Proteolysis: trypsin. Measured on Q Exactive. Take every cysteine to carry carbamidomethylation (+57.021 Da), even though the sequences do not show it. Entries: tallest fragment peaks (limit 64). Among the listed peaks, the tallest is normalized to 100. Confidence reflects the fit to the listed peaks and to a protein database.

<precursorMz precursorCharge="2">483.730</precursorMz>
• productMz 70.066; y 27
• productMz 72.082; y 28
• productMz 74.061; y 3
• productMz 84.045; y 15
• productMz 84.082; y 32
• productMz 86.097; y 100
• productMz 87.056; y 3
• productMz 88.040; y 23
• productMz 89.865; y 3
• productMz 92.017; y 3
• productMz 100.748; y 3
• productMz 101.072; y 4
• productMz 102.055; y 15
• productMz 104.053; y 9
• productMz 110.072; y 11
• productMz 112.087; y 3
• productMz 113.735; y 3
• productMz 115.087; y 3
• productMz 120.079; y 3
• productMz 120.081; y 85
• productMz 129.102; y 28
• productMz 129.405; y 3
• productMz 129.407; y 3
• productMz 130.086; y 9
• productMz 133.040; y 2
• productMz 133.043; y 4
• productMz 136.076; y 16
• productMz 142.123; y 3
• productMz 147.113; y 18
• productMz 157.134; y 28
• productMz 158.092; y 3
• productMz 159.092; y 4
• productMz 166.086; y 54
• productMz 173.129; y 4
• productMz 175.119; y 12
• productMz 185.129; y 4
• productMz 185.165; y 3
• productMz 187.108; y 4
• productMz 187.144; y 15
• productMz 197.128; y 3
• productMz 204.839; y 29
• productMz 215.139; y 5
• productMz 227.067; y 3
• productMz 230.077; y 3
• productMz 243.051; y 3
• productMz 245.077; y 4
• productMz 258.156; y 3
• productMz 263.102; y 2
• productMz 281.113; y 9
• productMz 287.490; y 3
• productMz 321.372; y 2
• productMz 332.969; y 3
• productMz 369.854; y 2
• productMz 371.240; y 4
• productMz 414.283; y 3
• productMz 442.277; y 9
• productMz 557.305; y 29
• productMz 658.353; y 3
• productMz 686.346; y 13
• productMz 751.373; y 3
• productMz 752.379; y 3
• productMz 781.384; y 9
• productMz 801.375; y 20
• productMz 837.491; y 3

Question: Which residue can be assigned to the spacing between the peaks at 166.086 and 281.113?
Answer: The interval measures 115.027 and matches aspartate (D), residue mass 115.027.

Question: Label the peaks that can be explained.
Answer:
166.086: y1
281.113: y2
258.156: b2
371.240: b3
442.277: b4
557.305: b5
686.346: b6
801.375: b7
263.102: y2-H2O
414.283: a4
658.353: a6
157.134: internal-IA-CO
185.129: internal-IA
187.144: internal-TI-CO
197.128: internal-TI-H2O
215.139: internal-TI
227.067: internal-DE-H2O
245.077: internal-DE
74.061: imm(T)
84.045: imm(E-H2O)
86.097: imm(L/I)
88.040: imm(D)
102.055: imm(E)
112.087: imm(R-NH3)
120.081: imm(F)

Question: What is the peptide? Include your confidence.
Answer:
- RTIADEDF - almost certain

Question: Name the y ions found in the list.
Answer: y1 and y2.